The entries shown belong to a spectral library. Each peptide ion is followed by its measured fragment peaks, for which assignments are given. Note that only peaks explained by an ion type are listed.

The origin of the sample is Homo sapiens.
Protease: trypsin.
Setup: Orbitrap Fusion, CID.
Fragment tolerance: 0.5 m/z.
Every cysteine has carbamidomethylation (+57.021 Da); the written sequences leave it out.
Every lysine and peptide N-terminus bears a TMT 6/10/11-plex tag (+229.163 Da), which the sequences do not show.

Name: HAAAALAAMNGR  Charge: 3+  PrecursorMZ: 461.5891
(326.32,0.39) b5^2+
(346.24,0.10) y3
(366.97,0.11) y7^2+
(382.84,0.67) b6^2+
(402.36,0.04) y8^2+
(418.37,1.00) b7^2+
(437.76,0.04) y9^2+
(453.95,0.68) b8^2+
(455.61,0.20) prec-H2O^3+
(473.37,0.04) y10^2+
(477.23,0.29) y4
(478.15,0.04) y4 M+1
(519.36,0.12) b9^2+
(548.27,0.37) y5
(549.30,0.08) y5 M+1
(562.33,0.10) b4-H2O
(563.36,0.03) b4-H2O M+1
(604.78,0.03) b11^2+
(619.30,0.34) y6
(651.34,0.11) b5
(652.51,0.02) b5 M+1
(764.49,0.02) b6
Posterior probability: 99%